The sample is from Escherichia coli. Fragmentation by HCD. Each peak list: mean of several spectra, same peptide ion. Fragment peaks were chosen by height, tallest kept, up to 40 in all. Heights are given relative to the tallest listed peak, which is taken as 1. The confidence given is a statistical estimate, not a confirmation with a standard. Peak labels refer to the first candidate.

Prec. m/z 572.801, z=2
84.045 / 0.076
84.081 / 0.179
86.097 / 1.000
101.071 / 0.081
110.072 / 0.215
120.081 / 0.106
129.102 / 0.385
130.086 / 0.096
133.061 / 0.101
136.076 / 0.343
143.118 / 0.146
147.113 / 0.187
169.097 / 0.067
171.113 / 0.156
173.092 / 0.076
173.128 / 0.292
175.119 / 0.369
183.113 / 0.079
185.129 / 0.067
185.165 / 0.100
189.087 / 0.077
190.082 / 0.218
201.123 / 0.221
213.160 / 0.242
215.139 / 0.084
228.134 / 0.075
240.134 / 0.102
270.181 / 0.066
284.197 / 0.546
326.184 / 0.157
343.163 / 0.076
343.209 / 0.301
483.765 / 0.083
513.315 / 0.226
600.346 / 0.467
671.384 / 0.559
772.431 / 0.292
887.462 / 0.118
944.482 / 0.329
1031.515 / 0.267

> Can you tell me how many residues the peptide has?
It contains 12 residues.

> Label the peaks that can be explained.
y1 175.119
y3 343.209
y5 513.315
y6 600.346
y7 671.384
y8 772.431
y9 887.462
y10 944.482
y11 1031.515
b2 201.123
y3-NH3 326.184
b2-H2O 183.113
b3-H2O 240.134
a2 173.128
int. GL-CO 143.118
int. PA 169.097
int. GL 171.113
int. TA 173.092
imm L/I 86.097

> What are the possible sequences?
LSGN(+0.98)TASGLPAR, 0.99

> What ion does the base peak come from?
The m/z 86.097 peak is imm L/I, meaning the immonium ion of leucine or isoleucine.